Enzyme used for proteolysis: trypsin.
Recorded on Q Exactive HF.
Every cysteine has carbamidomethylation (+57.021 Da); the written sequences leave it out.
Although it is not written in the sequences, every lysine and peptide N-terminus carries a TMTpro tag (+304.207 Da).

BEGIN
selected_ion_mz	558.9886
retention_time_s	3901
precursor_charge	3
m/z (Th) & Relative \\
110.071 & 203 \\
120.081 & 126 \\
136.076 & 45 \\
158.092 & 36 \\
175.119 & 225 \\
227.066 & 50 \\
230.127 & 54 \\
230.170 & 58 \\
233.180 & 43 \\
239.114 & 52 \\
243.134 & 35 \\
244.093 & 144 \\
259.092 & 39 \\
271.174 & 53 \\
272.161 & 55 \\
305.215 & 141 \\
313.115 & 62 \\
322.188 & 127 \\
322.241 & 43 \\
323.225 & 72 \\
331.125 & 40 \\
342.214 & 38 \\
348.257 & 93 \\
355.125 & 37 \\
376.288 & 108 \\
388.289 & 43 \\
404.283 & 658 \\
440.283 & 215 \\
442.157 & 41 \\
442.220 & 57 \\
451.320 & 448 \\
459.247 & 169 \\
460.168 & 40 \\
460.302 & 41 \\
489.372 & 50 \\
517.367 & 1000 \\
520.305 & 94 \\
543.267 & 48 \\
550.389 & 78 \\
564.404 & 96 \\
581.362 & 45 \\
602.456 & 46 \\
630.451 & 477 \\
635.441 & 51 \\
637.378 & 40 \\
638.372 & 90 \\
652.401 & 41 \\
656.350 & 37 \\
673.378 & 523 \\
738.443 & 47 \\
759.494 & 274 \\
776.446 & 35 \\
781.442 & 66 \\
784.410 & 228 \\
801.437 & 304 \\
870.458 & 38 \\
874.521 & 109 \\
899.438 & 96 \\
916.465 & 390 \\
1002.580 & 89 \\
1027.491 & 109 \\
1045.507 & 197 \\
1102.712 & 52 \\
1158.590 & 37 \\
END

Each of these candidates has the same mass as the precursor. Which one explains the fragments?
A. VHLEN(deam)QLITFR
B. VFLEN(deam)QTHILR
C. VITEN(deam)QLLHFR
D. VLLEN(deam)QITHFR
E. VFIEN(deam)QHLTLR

D

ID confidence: confident, 99%
Assignments:
110.071,H immonium
120.081,F immonium
158.092,y1-17
175.119,y1
230.127,y3(2+)
239.114,int TH
243.134,int LE
244.093,int N(deam)Q
305.215,whole tag
322.188,y2
376.288,a1
404.283,b1
442.220,y3-17
459.247,y3
489.372,a2
517.367,b2
543.267,y4-17
602.456,a3
630.451,b3
656.350,y5-17
673.378,y5
759.494,b4
784.410,y6-17
801.437,y6
874.521,b5
899.438,y7-17
916.465,y7
1002.580,b6
1027.491,y8-18
1045.507,y8
1158.590,y9